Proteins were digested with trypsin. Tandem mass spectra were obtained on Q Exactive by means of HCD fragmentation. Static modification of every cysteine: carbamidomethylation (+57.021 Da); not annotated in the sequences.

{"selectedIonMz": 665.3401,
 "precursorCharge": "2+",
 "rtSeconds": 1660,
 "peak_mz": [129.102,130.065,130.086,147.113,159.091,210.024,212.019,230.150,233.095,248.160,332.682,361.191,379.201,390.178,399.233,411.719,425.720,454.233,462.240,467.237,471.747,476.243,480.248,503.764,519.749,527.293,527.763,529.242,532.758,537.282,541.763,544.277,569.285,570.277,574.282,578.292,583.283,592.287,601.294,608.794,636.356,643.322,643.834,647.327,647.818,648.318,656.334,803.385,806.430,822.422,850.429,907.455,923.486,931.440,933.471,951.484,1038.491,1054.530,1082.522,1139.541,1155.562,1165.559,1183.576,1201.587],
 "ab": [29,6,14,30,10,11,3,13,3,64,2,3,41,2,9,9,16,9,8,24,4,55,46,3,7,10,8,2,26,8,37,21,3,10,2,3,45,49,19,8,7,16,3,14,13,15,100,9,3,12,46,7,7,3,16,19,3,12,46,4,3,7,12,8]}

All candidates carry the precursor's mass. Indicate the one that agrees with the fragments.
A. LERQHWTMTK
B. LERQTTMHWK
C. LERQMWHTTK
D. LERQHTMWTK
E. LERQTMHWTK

Answer: A
Counting the matched b and y ions gives 19 for A, 10 for B, 12 for C, 13 for D and 12 for E.

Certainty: almost certain
Peak assignments:
mz,ion
656.334,prec-H2O²⁺
248.160,y2
476.243,b7²⁺
592.287,b9²⁺
1082.522,b8
480.248,y4
850.429,b6
583.283,b9-H2O²⁺
379.201,y3
541.763,b8²⁺
147.113,y1
129.102,y1-H2O
532.758,b8-H2O²⁺
467.237,b7-H2O²⁺
544.277,y8²⁺
951.484,b7
933.471,b7-H2O
425.720,b6²⁺
648.318,y5-H2O
647.327,b5-NH3
130.086,y1-NH3
230.150,y2-H2O
1054.530,a8
1183.576,b9
159.091,imm(W)
527.293,b4
399.233,b3
803.385,y6
462.240,y4-H2O
608.794,y9²⁺
1165.559,b9-H2O
923.486,a7
931.440,y7
233.095,int TM
361.191,y3-H2O
332.682,b5²⁺